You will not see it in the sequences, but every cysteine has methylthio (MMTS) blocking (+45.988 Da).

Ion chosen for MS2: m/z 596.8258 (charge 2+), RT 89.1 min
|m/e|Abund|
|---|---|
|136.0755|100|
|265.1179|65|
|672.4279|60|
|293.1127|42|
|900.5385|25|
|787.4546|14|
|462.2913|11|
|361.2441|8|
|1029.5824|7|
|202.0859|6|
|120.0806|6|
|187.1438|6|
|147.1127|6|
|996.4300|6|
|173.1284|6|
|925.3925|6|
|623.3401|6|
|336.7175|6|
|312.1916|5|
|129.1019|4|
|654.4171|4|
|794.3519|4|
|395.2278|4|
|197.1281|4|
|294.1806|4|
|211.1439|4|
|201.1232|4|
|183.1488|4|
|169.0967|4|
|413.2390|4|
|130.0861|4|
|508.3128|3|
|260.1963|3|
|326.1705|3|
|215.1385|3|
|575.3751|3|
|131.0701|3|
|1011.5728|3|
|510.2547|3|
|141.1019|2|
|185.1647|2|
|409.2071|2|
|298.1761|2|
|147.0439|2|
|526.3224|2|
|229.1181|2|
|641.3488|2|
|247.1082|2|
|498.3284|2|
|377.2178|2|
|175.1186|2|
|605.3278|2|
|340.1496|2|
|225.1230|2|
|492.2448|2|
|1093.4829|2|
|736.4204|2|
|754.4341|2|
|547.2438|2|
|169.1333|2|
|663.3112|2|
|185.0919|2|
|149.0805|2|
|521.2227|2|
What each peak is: 147.1127 y1; 260.1963 y2; 361.2441 y3; 462.2913 y4; 575.3751 y5; 672.4279 y6; 336.7175 y6^2; 787.4546 y7; 900.5385 y8; 1029.5824 y9; 293.1127 b2; 521.2227 b4; 129.1019 y1-18; 130.0861 y1-17; 654.4171 y6-18; 1011.5728 y9-18; 265.1179 a2; 183.1488 int PL-28; 187.1438 int LT-28; 197.1281 int LT-18; 201.1232 int LD-28; 211.1439 int PL; 215.1385 int LT; 229.1181 int LD; 294.1806 int PLT-18; 312.1916 int PLT; 326.1705 int LDP; 413.2390 int PLTT; 526.3224 int PLTTL; 136.0755 Imm-Y
What it could be: {"YELDPLTTLK": "99%"}
Error: -1.4 ppm; Matched intensity: 80%; Cleavage: one end was not made by the enzyme; Order taken from the database: none

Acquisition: The origin of the sample is Marchantia polymorpha. Proteins were proteolysed with trypsin. Mass spectrometer: Orbitrap Exploris 480. Fragmentation method: HCD.